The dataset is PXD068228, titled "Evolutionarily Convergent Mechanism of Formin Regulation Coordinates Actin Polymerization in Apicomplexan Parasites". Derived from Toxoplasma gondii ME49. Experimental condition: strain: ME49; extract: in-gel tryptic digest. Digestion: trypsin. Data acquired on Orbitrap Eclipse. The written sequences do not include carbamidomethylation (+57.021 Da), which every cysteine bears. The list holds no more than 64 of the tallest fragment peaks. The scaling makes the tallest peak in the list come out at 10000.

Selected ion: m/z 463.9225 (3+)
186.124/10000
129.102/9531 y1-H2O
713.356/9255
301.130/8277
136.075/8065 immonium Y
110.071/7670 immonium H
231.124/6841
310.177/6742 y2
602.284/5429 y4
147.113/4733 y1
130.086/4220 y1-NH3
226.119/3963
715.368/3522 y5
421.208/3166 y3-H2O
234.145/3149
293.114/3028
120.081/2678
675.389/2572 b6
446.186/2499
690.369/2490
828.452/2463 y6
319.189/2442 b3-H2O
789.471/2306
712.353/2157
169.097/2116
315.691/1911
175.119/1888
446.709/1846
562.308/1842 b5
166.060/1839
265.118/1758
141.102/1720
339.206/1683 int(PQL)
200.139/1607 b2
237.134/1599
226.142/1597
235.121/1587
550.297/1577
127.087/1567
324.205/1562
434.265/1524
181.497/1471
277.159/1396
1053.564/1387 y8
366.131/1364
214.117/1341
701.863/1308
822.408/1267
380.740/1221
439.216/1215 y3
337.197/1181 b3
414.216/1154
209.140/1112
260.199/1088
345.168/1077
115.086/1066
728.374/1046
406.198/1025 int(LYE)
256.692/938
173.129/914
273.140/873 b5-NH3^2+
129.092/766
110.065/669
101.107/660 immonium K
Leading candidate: AKHPQLLYEYK, almost certain
Mods: none
Elemental formula: C66H100N16O17
Precursor error: +0.3 ppm
Share of listed intensity explained: 42%
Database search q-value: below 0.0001
Species: Toxoplasma gondii